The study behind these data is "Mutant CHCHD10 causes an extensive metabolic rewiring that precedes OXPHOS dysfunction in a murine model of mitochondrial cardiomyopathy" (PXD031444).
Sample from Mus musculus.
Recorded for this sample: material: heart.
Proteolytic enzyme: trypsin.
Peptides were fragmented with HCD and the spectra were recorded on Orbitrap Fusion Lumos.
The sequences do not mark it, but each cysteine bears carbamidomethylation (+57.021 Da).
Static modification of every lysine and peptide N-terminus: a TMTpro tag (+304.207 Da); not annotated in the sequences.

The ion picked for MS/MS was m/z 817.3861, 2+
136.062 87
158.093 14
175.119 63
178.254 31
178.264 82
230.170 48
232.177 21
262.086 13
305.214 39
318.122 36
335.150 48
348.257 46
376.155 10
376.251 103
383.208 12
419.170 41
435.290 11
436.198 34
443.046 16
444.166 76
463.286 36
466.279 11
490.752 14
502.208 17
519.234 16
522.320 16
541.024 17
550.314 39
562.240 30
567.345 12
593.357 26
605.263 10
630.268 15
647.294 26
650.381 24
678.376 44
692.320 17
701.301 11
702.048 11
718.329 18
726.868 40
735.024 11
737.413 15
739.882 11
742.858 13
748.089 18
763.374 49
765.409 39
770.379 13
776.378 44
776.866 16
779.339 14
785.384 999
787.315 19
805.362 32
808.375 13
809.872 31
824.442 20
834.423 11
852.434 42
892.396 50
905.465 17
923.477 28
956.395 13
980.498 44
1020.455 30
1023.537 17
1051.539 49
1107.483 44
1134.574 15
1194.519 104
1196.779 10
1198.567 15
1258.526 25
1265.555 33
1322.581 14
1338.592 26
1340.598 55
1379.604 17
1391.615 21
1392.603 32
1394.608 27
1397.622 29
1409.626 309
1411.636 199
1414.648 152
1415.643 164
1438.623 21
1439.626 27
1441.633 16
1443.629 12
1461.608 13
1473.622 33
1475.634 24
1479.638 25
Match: ASSQSSAGAM[+15.9949]TCR (firm)
PTMs: oxidation on M10 | Elemental formula: C56[13C]7H109N19[15N]2O25S2 | Matched intensity: 52% | Bond coverage: 12 of 12 | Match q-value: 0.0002 | Protein: Myomesin 2 (Myom2, Q14BI5) | Protein's organism: Mus musculus | Precursor neutral mass: 1632.758 Da | Order not shown by the fragments: none
Assigned peaks: 158.093: y1-NH3+, 175.119: y1+, 305.214: cleaved tag, 318.122: y2-NH3+, 335.150: y2+, 348.257: a1+, 376.251: b1+, 419.170: y3-NH3+, 435.290: a2+, 436.198: y3+, 463.286: b2+, 519.234: y4-CH4SO+, 522.320: a3+, 550.314: b3+, 647.294: y6-CH4SO+, 650.381: a4+, 678.376: b4+, 718.329: y7-CH4SO+, 737.413: a5+, 765.409: b5+, 785.384: parent-CH4SO++, 805.362: y8-CH4SO+, 808.375: parent-H2O++, 824.442: a6+, 834.423: b6-H2O+, 852.434: b6+, 892.396: y9-CH4SO+, 905.465: b7-H2O+, 923.477: b7+, 956.395: y9+, 980.498: b8+, 1020.455: y10-CH4SO+, 1023.537: a9+, 1051.539: b9+, 1107.483: y11-CH4SO+, 1134.574: b10-CH4SO+, 1194.519: y12-CH4SO+, 1198.567: b10+, 1258.526: y12+, 1441.633: b12-H2O+